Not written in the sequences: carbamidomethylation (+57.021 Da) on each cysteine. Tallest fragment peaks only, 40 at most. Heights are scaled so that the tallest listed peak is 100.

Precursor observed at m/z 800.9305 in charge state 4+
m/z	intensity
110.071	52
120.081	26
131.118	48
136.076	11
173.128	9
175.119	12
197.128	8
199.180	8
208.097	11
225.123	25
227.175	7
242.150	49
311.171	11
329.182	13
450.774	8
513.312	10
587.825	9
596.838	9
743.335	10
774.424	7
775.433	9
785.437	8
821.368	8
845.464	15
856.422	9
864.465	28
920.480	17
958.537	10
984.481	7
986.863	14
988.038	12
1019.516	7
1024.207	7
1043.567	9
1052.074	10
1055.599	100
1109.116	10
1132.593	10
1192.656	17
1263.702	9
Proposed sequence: LQSLFEEHLQGQLQTLAAHPIANFPLQR with an M+1 precursor - high
Elemental formula: C145H227N41O41; Intensity explained: 65%; Protein: Nucleolar protein 9 (NOP9, Q86U38); Protein positions: 344-371; Neutral mass: 3199.693 Da (M+1 peak)
Ions assigned: 110.071 H immonium; 120.081 F immonium; 175.119 y1; 225.123 b2-NH3; 242.150 b2; 311.171 b3-H2O; 329.182 b3; 513.312 y4; 596.838 y10++; 774.424 y6; 775.433 y6 isotope; 845.464 y7; 958.537 y8; 984.481 b8; 986.863 y26+++; 988.038 y18++; 1043.567 y19-NH3++; 1052.074 y19++; 1055.599 y9; 1192.656 y10; 1263.702 y11

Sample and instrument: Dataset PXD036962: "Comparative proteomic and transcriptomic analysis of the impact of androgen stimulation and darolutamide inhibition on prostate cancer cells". Taxonomy: Homo sapiens. Conditions of this sample: strain: VCaP; material: prostate cancer cell line. The protein sample was treated with trypsin for digestion. Fragmentation by HCD; spectra measured on Q Exactive Plus.